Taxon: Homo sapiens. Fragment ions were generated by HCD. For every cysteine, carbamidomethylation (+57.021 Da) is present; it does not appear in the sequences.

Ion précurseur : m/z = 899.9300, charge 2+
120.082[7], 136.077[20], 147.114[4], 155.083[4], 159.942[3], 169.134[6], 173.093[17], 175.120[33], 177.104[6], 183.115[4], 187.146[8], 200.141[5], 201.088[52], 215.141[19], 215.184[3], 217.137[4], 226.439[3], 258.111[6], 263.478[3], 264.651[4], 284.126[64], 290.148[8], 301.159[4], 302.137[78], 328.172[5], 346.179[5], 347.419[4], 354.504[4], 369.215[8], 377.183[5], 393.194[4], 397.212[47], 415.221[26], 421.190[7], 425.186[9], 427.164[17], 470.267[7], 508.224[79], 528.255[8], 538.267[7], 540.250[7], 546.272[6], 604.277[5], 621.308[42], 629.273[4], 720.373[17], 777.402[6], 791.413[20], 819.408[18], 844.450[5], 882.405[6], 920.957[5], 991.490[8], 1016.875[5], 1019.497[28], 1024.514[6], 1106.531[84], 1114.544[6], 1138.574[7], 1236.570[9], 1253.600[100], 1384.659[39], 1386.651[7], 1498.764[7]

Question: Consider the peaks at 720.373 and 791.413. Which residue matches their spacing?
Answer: Gap 71.040: alanine (A), residue mass 71.037.

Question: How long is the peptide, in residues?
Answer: Residues: 16.

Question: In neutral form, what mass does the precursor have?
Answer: Take the m/z, subtract 1.00728, multiply what remains by 2, and you get 1797.845 Da.

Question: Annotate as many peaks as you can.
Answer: 290.148 = y2; 421.190 = y3; 508.224 = y4; 621.308 = y5; 720.373 = y6; 791.413 = y7; 1019.497 = y9; 1106.531 = y10; 1253.600 = y11; 201.088 = b2; 302.137 = b3; 415.221 = b4; 604.277 = y5-NH3; 1236.570 = y11-NH3; 284.126 = b3-H2O; 397.212 = b4-H2O; 528.255 = b5-H2O; 173.093 = a2; 187.146 = int TL-CO; 215.141 = int TL; 328.172 = int TLM-H2O; 346.179 = int TLM; 120.082 = immonium F

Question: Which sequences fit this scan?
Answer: AETLMFSNNAVISMRD (confidence 90%)

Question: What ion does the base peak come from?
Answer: The ion at m/z 1253.600 is y11, corresponding to the last 11 residues (FSNNAVISMRD), charge 1+.